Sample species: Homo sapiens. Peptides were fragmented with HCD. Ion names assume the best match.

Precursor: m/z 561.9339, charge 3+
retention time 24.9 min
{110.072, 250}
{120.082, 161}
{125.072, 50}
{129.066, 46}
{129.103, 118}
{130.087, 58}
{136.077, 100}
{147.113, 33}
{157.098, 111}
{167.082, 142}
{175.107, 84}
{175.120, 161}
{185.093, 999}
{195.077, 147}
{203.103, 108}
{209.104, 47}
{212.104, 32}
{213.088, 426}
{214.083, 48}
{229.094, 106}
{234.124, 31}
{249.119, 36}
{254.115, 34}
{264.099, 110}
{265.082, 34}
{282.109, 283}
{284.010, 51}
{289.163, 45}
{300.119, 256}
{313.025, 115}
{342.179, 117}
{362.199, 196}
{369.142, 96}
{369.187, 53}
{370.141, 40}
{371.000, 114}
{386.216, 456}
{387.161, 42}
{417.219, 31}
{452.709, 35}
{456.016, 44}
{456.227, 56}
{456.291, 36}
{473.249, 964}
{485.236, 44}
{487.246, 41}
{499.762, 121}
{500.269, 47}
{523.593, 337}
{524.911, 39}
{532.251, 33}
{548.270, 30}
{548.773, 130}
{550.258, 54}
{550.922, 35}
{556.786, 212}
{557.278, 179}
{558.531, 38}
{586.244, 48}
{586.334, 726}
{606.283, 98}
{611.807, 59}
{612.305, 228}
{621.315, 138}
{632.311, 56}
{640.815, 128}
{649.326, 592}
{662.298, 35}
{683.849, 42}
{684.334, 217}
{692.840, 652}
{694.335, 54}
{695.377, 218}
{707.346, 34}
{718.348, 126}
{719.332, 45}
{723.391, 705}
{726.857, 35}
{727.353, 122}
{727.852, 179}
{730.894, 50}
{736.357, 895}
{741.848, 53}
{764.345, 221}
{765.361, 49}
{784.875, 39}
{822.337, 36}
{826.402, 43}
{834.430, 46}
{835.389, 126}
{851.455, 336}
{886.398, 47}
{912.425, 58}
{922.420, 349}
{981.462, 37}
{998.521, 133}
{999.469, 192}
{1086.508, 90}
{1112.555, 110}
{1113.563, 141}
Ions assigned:
110.072 → imm. H
120.082 → imm. F
175.120 → y(1)
185.093 → a(2)
195.077 → b(2)-H2O
212.104 → int(PN)
213.088 → b(2)
282.109 → b(3)-H2O
289.163 → y(2)
300.119 → b(3)
362.199 → y(6)²⁺
369.142 → b(4)-H2O
369.187 → y(3)-NH3
386.216 → y(3)
387.161 → int(SGQN)
417.219 → y(7)-H2O²⁺
456.227 → y(4)-NH3
473.249 → y(4)
499.762 → y(8)²⁺
523.593 → y(14)³⁺
548.270 → y(9)-NH3²⁺
556.786 → y(9)²⁺
586.334 → y(5)
606.283 → b(11)²⁺
611.807 → y(10)-H2O²⁺
612.305 → y(10)-NH3²⁺
640.815 → y(11)-NH3²⁺
649.326 → y(11)²⁺
684.334 → y(12)-NH3²⁺
692.840 → y(12)²⁺
723.391 → y(6)
727.353 → y(13)-H2O²⁺
727.852 → y(13)-NH3²⁺
736.357 → y(13)²⁺
784.875 → y(14)²⁺
834.430 → y(7)-NH3
851.455 → y(7)
998.521 → y(8)
1112.555 → y(9)
1113.563 → y(9) M+1
Candidates:
1) N[+0.9840]PSSGQNFQHLSPNR - confident, 99%
Modified residues: deamidation on N1 | Calculated monoisotopic mass: 1682.7761 Da | Share of listed intensity explained: 70% | Source protein: Ankyrin repeat domain-containing protein 55 (ANKRD55, Q3KP44) | Order not fixed by the main ion series: G5-Q6